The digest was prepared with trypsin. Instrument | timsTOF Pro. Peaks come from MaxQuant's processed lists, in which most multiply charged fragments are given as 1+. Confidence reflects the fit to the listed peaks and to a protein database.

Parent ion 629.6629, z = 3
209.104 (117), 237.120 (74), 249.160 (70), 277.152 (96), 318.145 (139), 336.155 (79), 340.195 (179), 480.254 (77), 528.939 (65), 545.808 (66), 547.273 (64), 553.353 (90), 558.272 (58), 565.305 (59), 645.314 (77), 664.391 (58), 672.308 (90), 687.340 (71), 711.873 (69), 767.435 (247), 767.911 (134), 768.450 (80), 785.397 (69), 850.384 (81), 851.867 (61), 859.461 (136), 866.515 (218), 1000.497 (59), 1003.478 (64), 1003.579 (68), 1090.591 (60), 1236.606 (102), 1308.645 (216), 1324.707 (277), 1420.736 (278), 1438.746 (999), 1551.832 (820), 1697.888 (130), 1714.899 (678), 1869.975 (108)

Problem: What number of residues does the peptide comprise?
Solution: It contains 18 residues.

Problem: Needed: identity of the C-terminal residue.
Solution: Leucine or isoleucine, symbol L/I.

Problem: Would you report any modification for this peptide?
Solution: No, none.

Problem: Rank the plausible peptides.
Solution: ATYLNSFSHVGTGIVHAI
Match confidence: 0.99

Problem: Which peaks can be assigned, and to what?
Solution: 209.104 -> int(HA), 318.145 -> b3-18, 336.155 -> b3, 340.195 -> y3, 545.808 -> y11^2+, 767.435 -> y8, 767.911 -> y15-17^2+, 866.515 -> y9, 1003.478 -> b9-18, 1003.579 -> y10, 1090.591 -> y11, 1324.707 -> y13, 1420.736 -> y14-18, 1438.746 -> y14, 1551.832 -> y15, 1697.888 -> y16-17, 1714.899 -> y16

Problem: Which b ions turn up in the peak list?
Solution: b3.

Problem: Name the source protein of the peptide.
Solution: Collagen alpha-2(VI) chain (Col6a2, Q02788), residues 923 to 940.